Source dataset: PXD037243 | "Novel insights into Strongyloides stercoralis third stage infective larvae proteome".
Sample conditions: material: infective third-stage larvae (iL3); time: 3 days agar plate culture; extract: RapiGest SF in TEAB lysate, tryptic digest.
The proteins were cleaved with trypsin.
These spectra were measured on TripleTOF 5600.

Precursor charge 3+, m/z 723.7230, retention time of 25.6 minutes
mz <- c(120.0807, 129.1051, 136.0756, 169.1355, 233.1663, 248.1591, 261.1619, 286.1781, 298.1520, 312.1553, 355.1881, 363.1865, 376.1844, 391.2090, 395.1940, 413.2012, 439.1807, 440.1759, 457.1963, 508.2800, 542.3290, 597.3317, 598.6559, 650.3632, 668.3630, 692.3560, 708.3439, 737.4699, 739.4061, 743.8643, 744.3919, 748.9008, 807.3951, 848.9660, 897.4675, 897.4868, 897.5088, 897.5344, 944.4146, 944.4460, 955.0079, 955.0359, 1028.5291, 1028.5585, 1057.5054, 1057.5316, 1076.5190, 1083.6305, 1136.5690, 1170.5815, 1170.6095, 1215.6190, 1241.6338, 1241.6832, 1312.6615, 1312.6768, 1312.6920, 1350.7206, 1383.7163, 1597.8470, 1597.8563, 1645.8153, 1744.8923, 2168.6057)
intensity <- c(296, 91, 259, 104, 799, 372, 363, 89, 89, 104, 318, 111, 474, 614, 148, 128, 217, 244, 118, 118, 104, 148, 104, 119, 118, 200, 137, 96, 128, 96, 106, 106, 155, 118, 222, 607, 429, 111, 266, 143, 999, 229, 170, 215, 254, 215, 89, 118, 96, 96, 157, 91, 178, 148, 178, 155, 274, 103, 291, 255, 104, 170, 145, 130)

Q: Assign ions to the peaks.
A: {"y(2) +TK": 248.1591, "y(3) +D": 363.1865, "y(6) +TVE": 692.3560, "y(8) +HD": 944.4460, "y(9) +L": 1057.5054, "y(10) +I": 1170.6095, "y(11) +A": 1241.6338, "y(12) +A": 1312.6768, "y(13) +A": 1383.7163, "y(14)++ +L": 748.9008, "y(15) +T": 1597.8470, "y(16)++ +V": 848.9660, "y(17)++ +P": 897.4868, "y(18)++ +D": 955.0079, "y(19)++ +F": 1028.5291, "b(2) +IF": 261.1619, "b(3) +D": 376.1844, "b(14)++": 739.4061, "a(2)": 233.1663, "int. TLA": 286.1781, "int. DPV": 312.1553, "int. DPVT": 413.2012, "imm F": 120.0807}

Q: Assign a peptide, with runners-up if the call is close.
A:
1) IFDPVTLAAAILHDTVEDTK (prob. 99%)

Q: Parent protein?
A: Guanosine-3',5'-bis(diphosphate) 3'-pyrophosphohydrolase MESH1 (A0AAF5DE03), residues 400 to 419; it is shared, with other genes numbering 1.

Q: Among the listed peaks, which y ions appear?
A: y2, y3, y6, y8, y9, y10, y11, y12, y13, y14, y15, y16, y17, y18 and y19.